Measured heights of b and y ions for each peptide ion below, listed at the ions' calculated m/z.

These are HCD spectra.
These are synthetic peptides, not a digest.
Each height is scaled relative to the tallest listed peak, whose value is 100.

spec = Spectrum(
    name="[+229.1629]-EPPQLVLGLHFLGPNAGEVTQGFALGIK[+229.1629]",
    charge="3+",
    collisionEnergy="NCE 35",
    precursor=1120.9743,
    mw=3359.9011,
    msms=[(359.213, 76, "b1"), (376.276, 83, "y1"), (456.266, 13, "b2"), (489.360, 22, "y2"), (546.381, 72, "y3"), (657.393, 100, "b10^2"), (659.465, 37, "y4"), (681.377, 31, "b4"), (730.502, 37, "y5"), (730.927, 57, "b11^2"), (787.469, 39, "b12^2"), (794.461, 43, "b5"), (815.980, 26, "b13^2"), (865.986, 4, "y15^2"), (877.571, 17, "y6"), (893.529, 39, "b6"), (921.527, 13, "b15^2"), (934.592, 63, "y7"), (957.046, 15, "b16^2"), (985.557, 9, "b17^2"), (1006.613, 26, "b7"), (1050.078, 20, "b18^2"), (1062.651, 30, "y8"), (1063.635, 74, "b8"), (1093.102, 7, "y19^2"), (1099.612, 15, "b19^2"), (1163.699, 52, "y9"), (1176.719, 96, "b9"), (1262.767, 24, "y10"), (1313.778, 24, "b10"), (1316.210, 6, "b23^2"), (1351.729, 6, "b24^2"), (1391.810, 7, "y11"), (1448.831, 28, "y12"), (1460.846, 13, "b11"), (1501.855, 15, "y27^2"), (1519.868, 17, "y13"), (1573.930, 7, "b12"), (1630.952, 6, "b13"), (1633.911, 6, "y14"), (1730.964, 17, "y15"), (1787.985, 37, "y16"), (1901.069, 11, "y17")]
)

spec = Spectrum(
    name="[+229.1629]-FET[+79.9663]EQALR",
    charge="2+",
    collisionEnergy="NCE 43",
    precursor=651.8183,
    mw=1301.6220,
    msms=[(175.119, 100, "y1"), (288.203, 11, "y2"), (359.240, 12, "y3"), (377.239, 27, "b1"), (487.299, 29, "y4"), (506.281, 26, "b2"), (616.341, 13, "y5"), (944.396, 2, "b5")]
)

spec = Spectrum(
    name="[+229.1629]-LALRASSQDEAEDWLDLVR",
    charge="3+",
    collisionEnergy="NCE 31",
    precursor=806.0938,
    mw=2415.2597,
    msms=[(175.119, 38, "y1"), (342.242, 7, "b4^2"), (343.254, 16, "b1"), (387.271, 60, "y3"), (414.291, 4, "b2"), (502.298, 9, "y4"), (527.375, 4, "b3"), (528.822, 7, "b8^2"), (586.335, 76, "b9^2"), (615.382, 9, "y5"), (650.857, 21, "b10^2"), (686.375, 10, "b11^2"), (750.896, 16, "b12^2"), (801.462, 66, "y6"), (808.410, 100, "b13^2"), (901.450, 13, "b14^2"), (916.489, 15, "y7"), (957.992, 7, "b15^2"), (1015.505, 64, "b16^2"), (1037.514, 8, "y18^2"), (1045.531, 9, "y8"), (1072.047, 10, "b17^2"), (1116.568, 16, "y9"), (1121.581, 10, "b18^2"), (1245.611, 30, "y10"), (1360.638, 6, "y11")]
)

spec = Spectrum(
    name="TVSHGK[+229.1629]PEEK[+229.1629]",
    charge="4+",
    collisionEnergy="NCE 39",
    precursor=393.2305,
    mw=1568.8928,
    msms=[(201.123, 13, "b2"), (213.111, 5, "b4^2"), (280.503, 3, "b6^3"), (366.210, 19, "y4^2"), (376.276, 100, "y1"), (420.250, 16, "b6^2"), (428.255, 22, "y7^3"), (457.266, 6, "y8^3"), (482.236, 6, "b5"), (505.318, 76, "y2"), (544.839, 16, "y5^2"), (573.350, 93, "y6^2"), (634.361, 39, "y3"), (641.880, 6, "y7^2"), (731.414, 67, "y4")]
)